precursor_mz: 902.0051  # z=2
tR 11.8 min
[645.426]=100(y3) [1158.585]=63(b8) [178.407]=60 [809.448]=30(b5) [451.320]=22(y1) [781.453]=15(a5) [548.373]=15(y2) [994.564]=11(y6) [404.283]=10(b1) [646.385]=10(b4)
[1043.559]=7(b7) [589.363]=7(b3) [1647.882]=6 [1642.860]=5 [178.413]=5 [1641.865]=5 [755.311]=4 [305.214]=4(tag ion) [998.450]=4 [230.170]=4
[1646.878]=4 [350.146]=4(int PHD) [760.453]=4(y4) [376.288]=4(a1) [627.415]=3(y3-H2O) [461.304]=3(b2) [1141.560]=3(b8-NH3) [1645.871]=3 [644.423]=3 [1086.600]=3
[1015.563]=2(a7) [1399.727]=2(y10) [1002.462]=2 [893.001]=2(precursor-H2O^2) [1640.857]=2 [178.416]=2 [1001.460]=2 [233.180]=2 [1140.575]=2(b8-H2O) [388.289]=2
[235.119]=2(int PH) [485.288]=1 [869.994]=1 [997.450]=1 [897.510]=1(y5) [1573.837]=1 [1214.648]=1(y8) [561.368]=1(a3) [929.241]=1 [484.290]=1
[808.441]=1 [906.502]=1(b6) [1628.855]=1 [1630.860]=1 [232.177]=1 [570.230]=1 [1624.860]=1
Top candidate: (+304.21)-VGQGYPHDPPK(+304.21) - secure, 99%
Theoretical neutral mass: 1801.9972 Da | Mass error: -0.9 ppm | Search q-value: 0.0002

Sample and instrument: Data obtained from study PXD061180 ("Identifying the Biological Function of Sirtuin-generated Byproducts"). The sample is from Homo sapiens. Sample details: strain: HCT116; material: cell lysate; extract: soluble fraction after 48-58 °C heat gradient; multiplexed treatments: water control, O-acetyl-ADP-ribose, ADP-ribose, nicotinamide, NAD, AMP (1 mM each). Cleavage enzyme: trypsin. Mass spectrometer Orbitrap Fusion Lumos, fragmentation HCD.